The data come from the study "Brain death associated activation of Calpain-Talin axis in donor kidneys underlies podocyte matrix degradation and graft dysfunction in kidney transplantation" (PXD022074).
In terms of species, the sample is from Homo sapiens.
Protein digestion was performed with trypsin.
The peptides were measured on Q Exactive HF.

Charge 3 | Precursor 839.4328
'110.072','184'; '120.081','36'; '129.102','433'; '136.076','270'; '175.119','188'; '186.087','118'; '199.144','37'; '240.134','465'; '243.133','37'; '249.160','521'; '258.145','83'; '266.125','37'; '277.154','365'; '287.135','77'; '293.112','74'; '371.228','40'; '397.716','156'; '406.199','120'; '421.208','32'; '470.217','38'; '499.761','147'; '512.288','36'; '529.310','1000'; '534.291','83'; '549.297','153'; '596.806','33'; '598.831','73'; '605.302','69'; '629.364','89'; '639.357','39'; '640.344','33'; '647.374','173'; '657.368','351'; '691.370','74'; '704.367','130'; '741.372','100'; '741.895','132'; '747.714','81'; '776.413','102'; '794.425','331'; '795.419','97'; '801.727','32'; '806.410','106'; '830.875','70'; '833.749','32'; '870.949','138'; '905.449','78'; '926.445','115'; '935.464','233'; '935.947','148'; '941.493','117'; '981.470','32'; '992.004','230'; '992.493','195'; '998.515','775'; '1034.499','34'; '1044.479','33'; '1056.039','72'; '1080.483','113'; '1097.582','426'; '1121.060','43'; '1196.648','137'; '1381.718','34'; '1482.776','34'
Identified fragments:
175.119 y1 +R
529.310 y5
657.368 y6 +Q
794.425 y7 +H
397.716 y7++
941.493 y8 +F
998.515 y9 +G
499.761 y9++
1097.582 y10 +V
549.297 y10++
1196.648 y11 +V
598.831 y11++
1381.718 y13 +GQ
691.370 y13++
1482.776 y14 +T
741.895 y14++
806.410 y15++ +E
870.949 y16++ +E
935.464 y17++ +E
992.004 y18++ +L
1056.039 y19++ +K
704.367 y19+++
277.154 b2 +LY
406.199 b3 +E
534.291 b4 +K
647.374 b5 +L
776.413 b6 +E
905.449 b7 +E
1034.499 b8 +E
512.288 y5-NH3
639.357 y6-H2O
640.344 y6-NH3
926.445 y17-H2O++
629.364 b5-H2O
249.160 a2
833.749 p-NH3+++
186.087 internal-GQ
199.144 internal-VV
240.134 internal-EK-H2O
243.133 internal-LE
258.145 internal-EK
266.125 internal-HQ
287.135 internal-TGQ
293.112 internal-YE
371.228 internal-EKL
421.208 internal-YEK
470.217 internal-GFHQ
110.072 imm(H)
120.081 imm(F)
136.076 imm(Y)
Sequence: LYEKLEEETGQVVGFHQPGSIR [0.99]
PTMs: none; Theoretical neutral mass: 2515.2707 Da; Precursor mass error: +2.3 ppm; Matched intensity: 85%; Protein match: Dimethylglycine dehydrogenase, mitochondrial (DMGDH, Q9UI17); Location: 115-136; Species: Homo sapiens; Neutral mass: 2515.277 Da; Order taken from the database: L1-Y2, G10-Q11, P18-I21